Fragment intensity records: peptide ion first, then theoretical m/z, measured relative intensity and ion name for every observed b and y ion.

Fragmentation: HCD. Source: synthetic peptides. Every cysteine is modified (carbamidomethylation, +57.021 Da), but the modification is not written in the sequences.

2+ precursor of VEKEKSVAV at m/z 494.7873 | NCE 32
> 118.086 40 (y1)
> 189.123 62 (y2)
> 229.118 58 (b2)
> 351.195 2 (b6 2+)
> 357.213 7 (b3)
> 380.732 39 (y7 2+)
> 400.729 5 (b7 2+)
> 436.248 51 (b8 2+)
> 445.253 32 (y8 2+)
> 486.256 16 (b4)
> 503.319 16 (y5)
> 614.351 14 (b5)
> 632.361 35 (y6)
> 701.383 24 (b6)
> 760.456 100 (y7)
> 800.451 23 (b7)
> 871.488 26 (b8)
> 889.499 30 (y8)

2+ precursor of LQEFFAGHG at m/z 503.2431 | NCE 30
> 213.098 40 (y2)
> 242.150 71 (b2)
> 270.120 39 (y3)
> 318.150 6 (y6 2+)
> 341.157 39 (y4)
> 371.193 17 (b3)
> 446.701 4 (y8 2+)
> 488.225 41 (y5)
> 635.294 42 (y6)
> 764.336 100 (y7)
> 892.395 8 (y8)

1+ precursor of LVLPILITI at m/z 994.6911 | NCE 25
> 326.244 13 (b3)
> 423.297 16 (b4)
> 536.381 43 (b5)
> 649.465 100 (b6)
> 669.455 60 (y6)
> 762.549 55 (b7)
> 782.539 18 (y7)
> 863.596 33 (b8)

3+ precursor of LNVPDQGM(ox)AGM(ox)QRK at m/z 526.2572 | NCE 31
> 147.113 8 (y1)
> 228.134 74 (b2)
> 327.203 8 (b3)
> 455.715 4 (y8 2+)
> 519.745 11 (y9 2+)
> 577.258 15 (y10 2+)
> 625.784 100 (y11 2+)
> 675.319 13 (y12 2+)
> 706.366 2 (y6)
> 732.340 4 (y13 2+)
> 910.423 4 (y8)

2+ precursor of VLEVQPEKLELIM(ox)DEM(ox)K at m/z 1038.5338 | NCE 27
> 213.160 42 (b2)
> 294.148 25 (y2)
> 342.202 100 (b3)
> 423.191 17 (y3)
> 441.271 50 (b4)
> 538.218 17 (y4)
> 569.329 42 (b5)
> 685.253 25 (y5)
> 754.373 25 (y12 2+)
> 798.337 8 (y6)
> 867.936 25 (y14 2+)
> 911.421 17 (y7)
> 932.458 25 (y15 2+)
> 989.000 8 (y16 2+)
> 1036.604 8 (b9)
> 1040.464 8 (y8)
> 1153.548 8 (y9)
> 1165.646 17 (b10)
> 1278.730 17 (b11)
> 1391.814 17 (b12)
> 1507.738 100 (y12)

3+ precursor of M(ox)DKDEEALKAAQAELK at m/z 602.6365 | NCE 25
> 147.113 22 (y1)
> 260.197 89 (y2)
> 429.756 33 (y8 2+)
> 506.192 11 (b4)
> 521.816 44 (y10 2+)
> 574.269 33 (b10 2+)
> 586.338 22 (y11 2+)
> 609.787 11 (b11 2+)
> 635.234 11 (b5)
> 650.859 22 (y12 2+)
> 659.372 33 (y6)
> 708.372 33 (y13 2+)
> 730.409 89 (y7)
> 764.277 22 (b6)
> 772.420 22 (y14 2+)
> 773.856 100 (b14 2+)
> 830.398 22 (b15 2+)
> 835.314 33 (b7)
> 858.504 22 (y8)
> 948.398 56 (b8)